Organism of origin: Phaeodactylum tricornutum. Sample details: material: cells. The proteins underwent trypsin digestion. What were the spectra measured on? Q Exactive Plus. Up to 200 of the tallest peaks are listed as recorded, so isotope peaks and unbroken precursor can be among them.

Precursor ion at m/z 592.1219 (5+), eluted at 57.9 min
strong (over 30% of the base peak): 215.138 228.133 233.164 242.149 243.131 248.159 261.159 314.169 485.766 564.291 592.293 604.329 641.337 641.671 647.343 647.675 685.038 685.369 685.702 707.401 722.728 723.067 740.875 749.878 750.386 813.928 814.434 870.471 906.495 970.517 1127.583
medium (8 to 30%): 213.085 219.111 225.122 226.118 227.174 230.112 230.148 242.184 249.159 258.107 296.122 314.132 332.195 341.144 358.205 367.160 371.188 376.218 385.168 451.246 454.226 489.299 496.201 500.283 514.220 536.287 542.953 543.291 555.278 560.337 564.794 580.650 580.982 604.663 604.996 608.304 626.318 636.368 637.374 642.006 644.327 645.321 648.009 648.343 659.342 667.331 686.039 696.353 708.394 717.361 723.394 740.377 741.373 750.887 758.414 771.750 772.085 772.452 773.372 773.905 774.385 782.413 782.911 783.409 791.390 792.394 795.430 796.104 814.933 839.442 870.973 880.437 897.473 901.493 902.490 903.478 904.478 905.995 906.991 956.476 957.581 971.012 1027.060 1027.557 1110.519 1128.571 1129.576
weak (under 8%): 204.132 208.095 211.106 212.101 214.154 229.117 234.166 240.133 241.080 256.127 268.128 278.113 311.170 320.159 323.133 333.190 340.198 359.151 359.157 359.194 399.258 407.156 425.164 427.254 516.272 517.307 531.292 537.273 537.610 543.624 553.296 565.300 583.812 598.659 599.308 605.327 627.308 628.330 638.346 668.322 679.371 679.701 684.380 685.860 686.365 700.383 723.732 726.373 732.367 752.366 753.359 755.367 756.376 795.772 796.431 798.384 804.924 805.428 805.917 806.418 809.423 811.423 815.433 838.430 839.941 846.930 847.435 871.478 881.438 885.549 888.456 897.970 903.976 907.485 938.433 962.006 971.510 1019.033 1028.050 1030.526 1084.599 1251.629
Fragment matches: 212.101 -> QT-18 internal, 214.154 -> a2, 215.138 -> LE-28 internal, 219.111 -> AF internal, 225.122 -> b2-17, 227.174 -> LL internal, 230.112 -> QT internal, 230.148 -> y2-18, 233.164 -> FL-28 internal, 234.166 -> FL-28 internal M+1, 242.149 -> b2, 242.184 -> LK internal, 243.131 -> LE internal, 248.159 -> y2, 258.107 -> QE internal, 261.159 -> FL internal, 314.169 -> LEA internal, 320.159 -> TAF internal, 332.195 -> AFL internal, 340.198 -> NKP internal, 341.144 -> QET-18 internal, 358.205 -> y3-18, 359.157 -> QET internal, 359.194 -> y3-17, 371.188 -> b3, 376.218 -> y3, 427.254 -> LLEA internal, 451.246 -> y7^2+, 454.226 -> b4-18, 489.299 -> y4, 500.283 -> KENK internal, 542.953 -> y13^3+, 543.291 -> y13^3+ M+1, 543.624 -> y13^3+ M+2, 555.278 -> b5-18, 564.291 -> y9^2+, 564.794 -> y9^2+ M+1, 565.300 -> y9^2+ M+2, 580.650 -> y14^3+, 580.982 -> y14^3+ M+1, 604.329 -> y15^3+, 604.663 -> y15^3+ M+1, 604.996 -> y15^3+ M+2, 605.327 -> y15^3+ M+3, 626.318 -> b6-18, 628.330 -> y10^2+, 636.368 -> y5, 637.374 -> y5 M+1, 644.327 -> b6, 647.343 -> y16^3+, 647.675 -> y16^3+ M+1, 648.009 -> y16^3+ M+2, 648.343 -> y16^3+ M+3, 685.038 -> y17^3+, 685.369 -> y17^3+ M+1, 685.702 -> y17^3+ M+2, 686.039 -> y17^3+ M+3, 707.401 -> y6, 722.728 -> y18^3+, 723.067 -> y18^3+ M+1, 740.875 -> y12-18^2+, 741.373 -> y12-18^2+ M+1, 749.878 -> y12^2+, 750.386 -> y12^2+ M+1, 750.887 -> y12^2+ M+2, 752.366 -> PEH[Carbamidomethyl]AFL internal, 771.750 -> y19^3+, 772.085 -> y19^3+ M+1, 773.372 -> b7-18, 791.390 -> b7, 792.394 -> b7 M+1, 795.430 -> y20^3+, 795.772 -> y20^3+ M+1, 796.104 -> y20^3+ M+2, 804.924 -> y13-18^2+, 805.428 -> y13-18^2+ M+1, 813.928 -> y13^2+, 814.434 -> y13^2+ M+1, 814.933 -> y13^2+ M+2, 815.433 -> y13^2+ M+3, 870.471 -> y14^2+, 870.973 -> y14^2+ M+1, 871.478 -> y14^2+ M+2, 897.473 -> y15-17^2+, 897.970 -> y15-17^2+ M+1, 901.493 -> y7, 902.490 -> y7 M+1, 904.478 -> b8, 905.995 -> y15^2+, 906.495 -> y15^2+ M+1, 906.991 -> y15^2+ M+2, 907.485 -> y15^2+ M+3, 962.006 -> y16-17^2+, 970.517 -> y16^2+, 971.012 -> y16^2+ M+1, 971.510 -> y16^2+ M+2, 1027.060 -> y17^2+, 1027.557 -> y17^2+ M+1, 1028.050 -> y17^2+ M+2, 1030.526 -> y8, 1127.583 -> y9, 1128.571 -> b10-18, 1129.576 -> b10-18 M+1
Leading candidate: LQETTAFLLEALKENKPEH[Carbamidomethyl]AFLQTK (probable, 90%)
Modifications: carbamidomethylation on H19
Formula: C134H214N34O41
Monoisotopic mass: 2955.5706 Da
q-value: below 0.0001
Organism: Phaeodactylum tricornutum